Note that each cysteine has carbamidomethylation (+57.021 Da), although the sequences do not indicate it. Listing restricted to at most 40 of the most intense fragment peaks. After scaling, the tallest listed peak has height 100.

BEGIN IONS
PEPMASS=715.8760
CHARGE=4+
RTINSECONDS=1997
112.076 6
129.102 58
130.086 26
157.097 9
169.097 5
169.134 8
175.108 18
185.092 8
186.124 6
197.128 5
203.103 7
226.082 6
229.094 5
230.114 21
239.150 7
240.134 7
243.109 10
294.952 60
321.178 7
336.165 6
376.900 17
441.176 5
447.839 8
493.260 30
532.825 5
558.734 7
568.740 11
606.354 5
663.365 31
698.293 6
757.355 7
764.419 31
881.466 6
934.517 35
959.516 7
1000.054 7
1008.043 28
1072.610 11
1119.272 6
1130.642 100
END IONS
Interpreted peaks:
321.178 → y_3+
493.260 → y_5+
606.354 → y_6+
663.365 → y_7+
764.419 → y_8+
934.517 → y_10+
1130.642 → y_12+
959.516 → y_20++
1008.043 → y_21++
203.103 → b_2+
129.102 → y_1-H2O+
130.086 → y_1-NH3+
185.092 → b_2-H2O+
175.108 → a_2+
157.097 → VG internal
169.097 → PA internal
169.134 → PV-CO internal
186.124 → GK internal
197.128 → PV internal
229.094 → NN internal
230.114 → TQ internal
243.109 → QN internal
Plausible peptides:
1. TTQNNTGKPATSSANQKPVGLTGLATSSK as its M+1 isotope (prob. 90%)
Intensity explained: 71%
Bonds covered: 10 of 28
Protein: Integrator complex subunit 12 (INTS12, Q96CB8)
Organism: Homo sapiens
Neutral mass: 2859.475 Da (M+1 peak)
Residues the ladder does not order: Q3-K8, A10-K17, P18-V19, G20-L21, A25-T26, S27-K29

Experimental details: The material is from Homo sapiens. Ions fragmented via HCD.